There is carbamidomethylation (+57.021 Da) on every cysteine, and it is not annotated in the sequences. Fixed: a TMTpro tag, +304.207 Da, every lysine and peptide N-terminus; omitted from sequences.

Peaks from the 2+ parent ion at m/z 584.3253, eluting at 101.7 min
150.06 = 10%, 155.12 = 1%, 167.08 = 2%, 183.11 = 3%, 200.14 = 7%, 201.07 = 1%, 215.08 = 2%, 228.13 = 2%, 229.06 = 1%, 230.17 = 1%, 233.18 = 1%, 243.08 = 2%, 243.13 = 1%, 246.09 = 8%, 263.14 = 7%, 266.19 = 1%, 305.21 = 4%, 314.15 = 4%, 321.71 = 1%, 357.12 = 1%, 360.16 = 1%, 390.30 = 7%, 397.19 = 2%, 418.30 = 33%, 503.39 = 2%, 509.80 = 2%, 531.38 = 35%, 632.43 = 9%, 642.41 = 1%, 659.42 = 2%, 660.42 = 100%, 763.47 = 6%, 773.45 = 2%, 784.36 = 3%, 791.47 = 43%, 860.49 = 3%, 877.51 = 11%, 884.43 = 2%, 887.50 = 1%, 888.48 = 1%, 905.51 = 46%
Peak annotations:
150.06	y1+ +M
263.14	y2+ +L
418.30	b1+ +L
531.38	b2+ +L
660.42	b3+ +E
791.47	b4+ +M
905.51	b5+ +N
360.16	y3-NH3+
642.41	b3-H2O+
773.45	b4-H2O+
887.50	b5-H2O+
888.48	b5-NH3+
390.30	a1+
503.39	a2+
632.43	a3+
763.47	a4+
877.51	a5+
200.14	int NL-CO
228.13	int NL
243.13	int LE
246.09	int MN
305.21	cleaved tag
Rank 1: LLEMNLM (high, 99%)
Chemical formula: C45[13C]7H91N9[15N]2O14S2
Mass error: -0.3 ppm
Bonds covered: 6 of 6
From protein: Clathrin heavy chain 1 (Cltc, P11442)
Position in protein: 584-590
Order not fixed by the main ion series: none

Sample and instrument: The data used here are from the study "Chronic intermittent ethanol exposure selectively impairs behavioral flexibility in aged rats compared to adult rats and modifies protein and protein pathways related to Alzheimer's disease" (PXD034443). The sample was obtained from Rattus norvegicus. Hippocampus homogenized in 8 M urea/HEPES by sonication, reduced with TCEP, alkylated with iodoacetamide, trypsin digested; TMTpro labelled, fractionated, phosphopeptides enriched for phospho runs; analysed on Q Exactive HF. Sample conditions: material: hippocampus; time: aged (70 weeks old at start); tmt mix: ethanol gavage and water gavage rats; fraction: 10. enzyme=trypsin. Instrument = Q Exactive HF.